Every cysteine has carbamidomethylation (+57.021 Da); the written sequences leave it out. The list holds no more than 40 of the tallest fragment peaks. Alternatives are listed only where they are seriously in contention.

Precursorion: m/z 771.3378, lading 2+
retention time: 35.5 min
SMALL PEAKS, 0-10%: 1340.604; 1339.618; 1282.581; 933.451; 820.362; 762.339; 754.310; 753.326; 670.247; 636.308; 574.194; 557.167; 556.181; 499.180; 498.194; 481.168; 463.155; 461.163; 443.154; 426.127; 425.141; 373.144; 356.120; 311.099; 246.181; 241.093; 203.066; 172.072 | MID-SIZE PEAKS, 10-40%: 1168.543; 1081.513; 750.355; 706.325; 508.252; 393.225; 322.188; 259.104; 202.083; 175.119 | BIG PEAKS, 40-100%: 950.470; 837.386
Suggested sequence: SN[Deamidated]GNSMLSNQDAFR
P(correct): 60%
Not ruled out: SNGN[Deamidated]SMLSNQDAFR (confidence 30%); SNGNSMLSNQDAFR as its M+1 isotope (confidence 10%)
Source protein: Differentially expressed in FDCP 6 homolog (DEF6, Q9H4E7)
Location: 107-120
Organism: Homo sapiens
Measured neutral mass: 1540.661 Da
Explained peaks under the best match:
175.119 y1 +R
322.188 y2 +F
393.225 y3 +A
508.252 y4 +D
636.308 y5 +Q
750.355 y6 +N
837.386 y7 +S
950.470 y8 +L
1081.513 y9 +M
1168.543 y10 +S
1282.581 y11 +N
1339.618 y12 +G
203.066 b2 +SN[Deamidated]
461.163 b5 +GNS
820.362 y7-NH3
933.451 y8-NH3
356.120 b4-H2O
443.154 b5-H2O
574.194 b6-H2O
172.072 int(GN)
202.083 int(NS)
241.093 int(GNS-H2O)
259.104 int(GNS)

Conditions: Sample source (organism): Homo sapiens. MS2 fragmentation method: HCD.